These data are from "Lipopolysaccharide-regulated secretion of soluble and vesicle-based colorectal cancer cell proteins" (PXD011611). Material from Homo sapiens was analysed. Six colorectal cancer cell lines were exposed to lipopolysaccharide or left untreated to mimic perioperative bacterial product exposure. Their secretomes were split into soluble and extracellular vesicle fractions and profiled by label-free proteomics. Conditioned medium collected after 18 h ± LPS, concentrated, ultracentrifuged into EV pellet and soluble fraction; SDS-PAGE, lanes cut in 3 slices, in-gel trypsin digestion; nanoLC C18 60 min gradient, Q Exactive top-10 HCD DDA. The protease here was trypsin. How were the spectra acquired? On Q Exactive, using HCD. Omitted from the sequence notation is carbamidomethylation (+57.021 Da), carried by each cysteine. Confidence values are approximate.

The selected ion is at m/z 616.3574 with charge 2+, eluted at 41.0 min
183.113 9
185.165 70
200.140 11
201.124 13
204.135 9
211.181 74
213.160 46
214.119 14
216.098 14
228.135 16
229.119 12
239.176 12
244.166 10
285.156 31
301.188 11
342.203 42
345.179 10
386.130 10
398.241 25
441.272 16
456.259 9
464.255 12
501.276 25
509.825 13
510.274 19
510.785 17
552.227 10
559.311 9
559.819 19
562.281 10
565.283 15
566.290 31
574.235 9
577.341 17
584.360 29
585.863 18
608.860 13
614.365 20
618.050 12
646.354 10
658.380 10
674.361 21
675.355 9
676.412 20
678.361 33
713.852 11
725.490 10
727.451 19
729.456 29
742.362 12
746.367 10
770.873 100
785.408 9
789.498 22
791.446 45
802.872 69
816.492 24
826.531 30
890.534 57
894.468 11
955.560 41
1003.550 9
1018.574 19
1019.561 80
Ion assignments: 1019.561 = y(8); 185.165 = a(2); 213.160 = b(2); 791.446 = y(6); 342.203 = b(3); 955.560 = y(8)-CH4SO; 678.361 = y(5); 584.360 = p-CH4SO^2; 501.276 = y(8)-H2O^2; 614.365 = y(5)-CH4SO; 727.451 = y(6)-CH4SO; 559.819 = y(9)^2; 441.272 = b(4); 565.283 = y(4)
Best hit: IVEVLLM[Oxidation]KDR (99%)
PTMs: oxidation on M7; Error: -0.3 ppm; Backbone bonds with an ion: 6 of 9; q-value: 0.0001